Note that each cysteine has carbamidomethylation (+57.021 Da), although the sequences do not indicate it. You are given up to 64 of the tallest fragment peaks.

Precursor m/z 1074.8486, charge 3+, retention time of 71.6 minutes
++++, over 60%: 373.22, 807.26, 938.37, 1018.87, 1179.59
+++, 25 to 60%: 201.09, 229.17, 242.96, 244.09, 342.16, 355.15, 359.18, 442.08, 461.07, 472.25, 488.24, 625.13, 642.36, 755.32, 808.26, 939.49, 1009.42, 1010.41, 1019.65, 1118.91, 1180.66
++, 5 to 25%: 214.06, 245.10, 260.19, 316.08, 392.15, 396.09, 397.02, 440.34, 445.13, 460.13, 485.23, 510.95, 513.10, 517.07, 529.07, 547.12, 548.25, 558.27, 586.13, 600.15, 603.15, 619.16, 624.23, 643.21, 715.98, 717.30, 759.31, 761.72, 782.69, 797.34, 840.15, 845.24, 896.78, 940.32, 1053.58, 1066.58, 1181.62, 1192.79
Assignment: YDLSYISLDGNIGCMVNGAGLAMSTMDIIK
Conf.: good, 90%
Intensity explained: 37%; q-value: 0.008; Taxon: Bacillus subtilis; Order not fixed by the main ion series: Y1-L3, S4-Y5, S7-A19, G20-L21, S24-T25, I29-K30
Fragment ions: 260.19 [y2]; 355.15 [y3-H2O]; 373.22 [y3]; 392.15 [b3]; 488.24 [y4]; 619.16 [y5]; 624.23 [b5-H2O]; 642.36 [b5]; 755.32 [b6]; 807.26 [y7]; 808.26 [y7 isotope]; 938.37 [y8]; 939.49 [y8 isotope]; 1009.42 [y9]; 1010.41 [y9 isotope]; 1179.59 [y11]; 1180.66 [y11 isotope]

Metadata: Species of origin: Bacillus subtilis subsp. subtilis NCIB 3610 = ATCC 6051 = DSM 10. Conditions of this sample: strain: NCIB 3610; material: pellicle biofilm cells; time: 28 h. Proteins were proteolysed with trypsin. Fragmentation was carried out by HCD. Fragment m/z values are accurate only to about 0.5.